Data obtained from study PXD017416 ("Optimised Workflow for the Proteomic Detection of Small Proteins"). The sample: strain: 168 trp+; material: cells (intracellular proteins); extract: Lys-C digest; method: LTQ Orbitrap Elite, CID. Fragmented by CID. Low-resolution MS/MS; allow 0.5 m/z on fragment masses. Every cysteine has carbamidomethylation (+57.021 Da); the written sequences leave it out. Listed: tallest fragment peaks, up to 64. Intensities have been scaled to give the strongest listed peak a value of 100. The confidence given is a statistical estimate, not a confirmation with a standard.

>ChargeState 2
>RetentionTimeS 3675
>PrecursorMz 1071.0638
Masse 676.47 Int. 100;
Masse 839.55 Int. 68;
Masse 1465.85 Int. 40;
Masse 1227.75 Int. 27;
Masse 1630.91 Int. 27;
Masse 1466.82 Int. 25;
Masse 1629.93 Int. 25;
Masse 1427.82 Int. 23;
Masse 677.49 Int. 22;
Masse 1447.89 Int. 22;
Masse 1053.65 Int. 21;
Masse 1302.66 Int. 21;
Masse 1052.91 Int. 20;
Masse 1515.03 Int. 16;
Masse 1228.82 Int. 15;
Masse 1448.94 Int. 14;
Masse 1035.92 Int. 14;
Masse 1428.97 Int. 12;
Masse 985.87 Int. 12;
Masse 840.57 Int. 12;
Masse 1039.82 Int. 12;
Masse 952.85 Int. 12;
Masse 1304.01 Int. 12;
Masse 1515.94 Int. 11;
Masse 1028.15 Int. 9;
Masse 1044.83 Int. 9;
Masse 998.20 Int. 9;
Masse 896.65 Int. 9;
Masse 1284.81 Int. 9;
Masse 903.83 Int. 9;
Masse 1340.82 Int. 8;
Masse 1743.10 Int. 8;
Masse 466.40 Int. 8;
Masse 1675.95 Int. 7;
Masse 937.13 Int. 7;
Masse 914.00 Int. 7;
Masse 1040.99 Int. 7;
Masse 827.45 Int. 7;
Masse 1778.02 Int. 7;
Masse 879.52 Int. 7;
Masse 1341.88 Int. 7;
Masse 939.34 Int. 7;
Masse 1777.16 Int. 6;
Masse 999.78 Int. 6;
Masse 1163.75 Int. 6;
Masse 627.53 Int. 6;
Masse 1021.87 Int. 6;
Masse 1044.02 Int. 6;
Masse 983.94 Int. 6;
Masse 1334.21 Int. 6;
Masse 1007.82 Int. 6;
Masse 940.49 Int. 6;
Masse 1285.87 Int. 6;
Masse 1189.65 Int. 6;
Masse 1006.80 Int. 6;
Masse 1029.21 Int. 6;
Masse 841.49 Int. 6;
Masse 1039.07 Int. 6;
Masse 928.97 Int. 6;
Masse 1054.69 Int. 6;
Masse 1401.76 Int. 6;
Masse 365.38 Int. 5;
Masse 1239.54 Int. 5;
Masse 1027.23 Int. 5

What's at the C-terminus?
It is lysine (K).

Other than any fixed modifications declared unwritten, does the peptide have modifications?
Yes. Modification(s): oxidation on M10.

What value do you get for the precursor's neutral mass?
That works out to 2140.113 Da: (m/z − 1.00728) × 2.

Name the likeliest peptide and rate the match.
1. VGELIDSSIM[+15.9949]QLYPLTFAK (prob. 0.99)

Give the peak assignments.
y3	365.38
y4	466.40
b6	627.53
y6	676.47
y6 iso1	677.49
y7	839.55
y7 iso1	840.57
b9-18	896.65
b11	1189.65
y10	1227.75
y10 iso1	1228.82
b12-18	1284.81
b12	1302.66
y11	1340.82
y11 iso1	1341.88
y12	1427.82
y12 iso1	1428.97
b13-18	1447.89
b13-18 iso1	1448.94
b13	1465.85
b13 iso1	1466.82
y13	1515.03
y13 iso1	1515.94
y14	1629.93
y14 iso1	1630.91
b15	1675.95
y15	1743.10
b16	1777.16
b16 iso1	1778.02

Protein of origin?
Flagellar motor switch phosphatase FliY (fliY, P24073), residues 197 to 215.